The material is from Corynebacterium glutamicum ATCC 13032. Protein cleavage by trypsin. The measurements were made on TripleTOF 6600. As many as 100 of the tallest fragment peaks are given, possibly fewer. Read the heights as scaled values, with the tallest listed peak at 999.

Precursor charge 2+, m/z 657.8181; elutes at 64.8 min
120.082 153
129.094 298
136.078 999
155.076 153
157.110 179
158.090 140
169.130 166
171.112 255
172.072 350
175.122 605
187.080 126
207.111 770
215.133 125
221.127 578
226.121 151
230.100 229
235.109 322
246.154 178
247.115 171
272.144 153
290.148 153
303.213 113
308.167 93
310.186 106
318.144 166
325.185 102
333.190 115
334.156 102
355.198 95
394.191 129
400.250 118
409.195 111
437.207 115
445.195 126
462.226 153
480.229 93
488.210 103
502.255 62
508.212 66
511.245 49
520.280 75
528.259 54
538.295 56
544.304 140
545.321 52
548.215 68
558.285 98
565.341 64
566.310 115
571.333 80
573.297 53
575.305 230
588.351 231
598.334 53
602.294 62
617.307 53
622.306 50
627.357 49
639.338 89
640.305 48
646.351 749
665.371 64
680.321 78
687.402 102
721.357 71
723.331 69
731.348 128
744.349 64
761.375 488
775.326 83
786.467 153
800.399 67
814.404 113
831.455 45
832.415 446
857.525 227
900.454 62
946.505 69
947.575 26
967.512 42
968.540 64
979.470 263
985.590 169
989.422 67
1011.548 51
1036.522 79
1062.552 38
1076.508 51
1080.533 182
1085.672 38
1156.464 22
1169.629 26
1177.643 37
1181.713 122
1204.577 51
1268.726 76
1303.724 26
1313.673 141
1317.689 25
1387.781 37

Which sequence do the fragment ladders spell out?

Precursor: m/z 657.8181; charge: 2+; neutral mass: 1313.622 Da.

The y series goes from the C-terminus, and its starting value is water plus a proton (19.018):
y1 175.122: +156.104 = R
y2 246.154: +71.032 = A
y3 333.190: +87.036 = S
y4 462.226: +129.036 = E
y5 575.305: +113.079 = L/I
y6 646.351: +71.046 = A
y7 761.375: +115.024 = D
y8 832.415: +71.040 = A
y9 979.470: +147.055 = F
y10 1080.533: +101.063 = T
From the end of the y ladder to the whole peptide (MH+): 234.10 = a gap, perhaps A + Y, or F + S, or H + P

Putting the steps together: (234.10 Da)TFADALESAR. This is not a full sequence. Read L as L or I.

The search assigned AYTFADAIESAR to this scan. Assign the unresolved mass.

AY accounts for the 234.10 gap (calc. 234.100).
The peptide's calculated mass is 1313.625 Da.

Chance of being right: 0.99
Annotation:
120.08  immonium F
136.08  immonium Y
157.11  y1-H2O
158.09  y1-NH3
175.12  y1
207.11  a2
235.11  b2
246.15  y2
318.14  b3-H2O
333.19  y3
445.20  y4-NH3
462.23  y4
558.29  y5-NH3
575.31  y5
622.31  y11^2
646.35  y6
744.35  y7-NH3
761.38  y7
814.40  y8-H2O
832.42  y8
979.47  y9
1080.53  y10